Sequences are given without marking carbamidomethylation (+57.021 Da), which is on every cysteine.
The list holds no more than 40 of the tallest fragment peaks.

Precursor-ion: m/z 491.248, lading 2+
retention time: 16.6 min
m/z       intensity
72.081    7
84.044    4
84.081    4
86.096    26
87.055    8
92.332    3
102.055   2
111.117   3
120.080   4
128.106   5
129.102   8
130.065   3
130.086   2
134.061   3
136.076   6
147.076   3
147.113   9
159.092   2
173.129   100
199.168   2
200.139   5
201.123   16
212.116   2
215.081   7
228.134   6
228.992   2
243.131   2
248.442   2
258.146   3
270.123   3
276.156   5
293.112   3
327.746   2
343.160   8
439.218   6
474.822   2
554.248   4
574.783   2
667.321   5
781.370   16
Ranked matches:
  SINIDYEK	0.99
PTMs: none
Molecular formula: C43H68N10O16
Theoretical neutral mass: 980.4815 Da
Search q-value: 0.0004
Precursor neutral mass: 980.481 Da
Stretches of unproven order: S1-I2
Assignments: [(147.113, "y1"), (276.156, "y2"), (439.218, "y3"), (554.248, "y4"), (667.321, "y5"), (781.370, "y6"), (201.123, "b2"), (129.102, "y1-H2O"), (130.086, "y1-NH3"), (258.146, "y2-H2O"), (173.129, "a2"), (200.139, "internal IN-CO"), (228.134, "internal IN"), (293.112, "internal YE"), (343.160, "internal NID"), (84.044, "imm. E-H2O"), (84.081, "imm. K-NH3"), (86.096, "imm. L/I"), (87.055, "imm. N"), (102.055, "imm. E"), (136.076, "imm. Y")]

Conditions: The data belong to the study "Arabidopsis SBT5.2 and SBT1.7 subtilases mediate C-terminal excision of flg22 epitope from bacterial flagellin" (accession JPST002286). Sample details: organism: Arabidopsis thaliana; strain: Columbia; material: native 2D gel piece of submerged culture medium; genotype: wild type; medium: B5 liquid medium with 1% sucrose; extract: in-gel Lys-C/trypsin digest. The proteins underwent trypsin digestion. MS instrument: Q Exactive | fragmentation: HCD.